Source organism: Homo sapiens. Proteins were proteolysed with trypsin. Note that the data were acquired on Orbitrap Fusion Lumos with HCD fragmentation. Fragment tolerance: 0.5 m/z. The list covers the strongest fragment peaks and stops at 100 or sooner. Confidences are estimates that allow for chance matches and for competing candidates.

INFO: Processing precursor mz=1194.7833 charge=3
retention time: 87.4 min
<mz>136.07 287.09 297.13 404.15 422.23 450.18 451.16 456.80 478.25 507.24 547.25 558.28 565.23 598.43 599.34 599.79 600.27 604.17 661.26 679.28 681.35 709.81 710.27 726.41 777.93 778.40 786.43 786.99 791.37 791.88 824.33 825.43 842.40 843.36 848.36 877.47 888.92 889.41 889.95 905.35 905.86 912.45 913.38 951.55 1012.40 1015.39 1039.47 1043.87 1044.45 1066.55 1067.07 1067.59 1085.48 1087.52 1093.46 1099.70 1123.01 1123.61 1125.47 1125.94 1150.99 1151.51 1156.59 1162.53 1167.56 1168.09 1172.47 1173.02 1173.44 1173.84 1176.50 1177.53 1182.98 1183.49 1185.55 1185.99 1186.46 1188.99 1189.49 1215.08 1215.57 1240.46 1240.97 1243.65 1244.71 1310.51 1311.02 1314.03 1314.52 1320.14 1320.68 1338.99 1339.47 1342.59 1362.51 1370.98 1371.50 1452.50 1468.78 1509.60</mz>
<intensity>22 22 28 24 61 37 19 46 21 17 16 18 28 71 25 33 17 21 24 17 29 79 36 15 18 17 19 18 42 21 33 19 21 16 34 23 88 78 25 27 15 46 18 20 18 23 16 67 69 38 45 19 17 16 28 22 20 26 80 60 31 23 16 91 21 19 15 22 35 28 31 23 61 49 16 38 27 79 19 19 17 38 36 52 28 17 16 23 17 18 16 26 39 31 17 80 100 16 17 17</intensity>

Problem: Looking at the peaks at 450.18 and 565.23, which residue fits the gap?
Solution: Observed 115.05, residue mass 115.03, matched to aspartate (D).

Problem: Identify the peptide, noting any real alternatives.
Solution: GGDGYDGGYGGFDDYGGYNNYGYGNDGFDDRM[Oxidation]R
How sure: 99%

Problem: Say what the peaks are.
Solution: 136.07 (Imm-Y), 287.09 (b4), 297.13 (y4(2+)), 450.18 (b5), 456.80 (y7(2+)), 478.25 (y3), 547.25 (b6-H2O), 565.23 (b6), 599.79 (y10(2+)), 604.17 (b7-H2O), 661.26 (b8-H2O), 679.28 (b8), 681.35 (y11(2+)), 709.81 (y12(2+)), 791.37 (y13(2+)), 824.33 (b9-H2O), 825.43 (b9-H2O+i), 842.40 (b9), 848.36 (y14(2+)), 905.35 (y15(2+)), 912.45 (y7), 913.38 (y7+i), 1015.39 (y17(2+)), 1043.87 (y18(2+)), 1085.48 (b12-H2O), 1099.70 (y29(3+)), 1125.47 (y19(2+)), 1182.98 (y20(2+)), 1188.99 (parent-H2O(3+)), 1240.46 (y21(2+)), 1314.03 (y22(2+)), 1342.59 (y23(2+)), 1371.50 (y24(2+)), 1452.50 (y25(2+)), 1509.60 (y27(2+))